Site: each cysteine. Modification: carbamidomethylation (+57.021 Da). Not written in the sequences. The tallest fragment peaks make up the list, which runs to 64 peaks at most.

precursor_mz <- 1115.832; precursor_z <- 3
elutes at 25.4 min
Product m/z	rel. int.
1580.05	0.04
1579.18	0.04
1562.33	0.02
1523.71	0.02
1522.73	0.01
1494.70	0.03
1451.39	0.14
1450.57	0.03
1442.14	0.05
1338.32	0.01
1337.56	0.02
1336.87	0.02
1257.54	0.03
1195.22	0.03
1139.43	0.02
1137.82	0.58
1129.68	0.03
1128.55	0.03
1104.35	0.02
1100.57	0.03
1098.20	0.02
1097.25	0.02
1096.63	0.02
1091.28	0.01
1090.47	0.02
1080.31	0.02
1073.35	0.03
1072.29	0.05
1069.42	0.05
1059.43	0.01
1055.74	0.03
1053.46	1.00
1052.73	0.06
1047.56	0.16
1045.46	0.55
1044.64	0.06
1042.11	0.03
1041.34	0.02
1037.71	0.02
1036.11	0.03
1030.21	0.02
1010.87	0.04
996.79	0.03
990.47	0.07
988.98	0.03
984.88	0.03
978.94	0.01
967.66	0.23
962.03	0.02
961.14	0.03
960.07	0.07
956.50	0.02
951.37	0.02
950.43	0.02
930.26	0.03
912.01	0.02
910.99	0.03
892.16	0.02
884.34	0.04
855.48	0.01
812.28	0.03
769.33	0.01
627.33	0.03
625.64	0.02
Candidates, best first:
* GMP[+15.9949]GSP[+15.9949]GGP[+15.9949]GNDGKPGP[+15.9949]P[+15.9949]GSQGESGRPGP[+15.9949]P[+15.9949]GPSGPR - 30%
Precursor neutral mass: 3344.474 Da
Explained peaks: [(967.66, "y31+++"), (1045.46, "y22++"), (1047.56, "y34-H2O+++ or y34-NH3+++"), (1053.46, "y34+++"), (1072.29, "b12"), (1073.35, "b12 isotope"), (1137.82, "y24++"), (1195.22, "y25++"), (1257.54, "b14"), (1579.18, "y34++")]

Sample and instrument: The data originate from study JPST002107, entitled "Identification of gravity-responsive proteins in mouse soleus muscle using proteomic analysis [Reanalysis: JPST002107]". The sample derives from Mus musculus. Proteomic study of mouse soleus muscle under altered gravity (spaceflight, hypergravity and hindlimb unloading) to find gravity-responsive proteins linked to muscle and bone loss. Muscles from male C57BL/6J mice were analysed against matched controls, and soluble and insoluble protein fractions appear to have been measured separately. Experimental condition: strain: C57BL/6J; material: soleus muscle; treatment: hypergravity. Enzyme used for proteolysis: trypsin. Note that the instrument was LTQ Orbitrap Elite. Fragment m/z values are accurate only to about 0.5.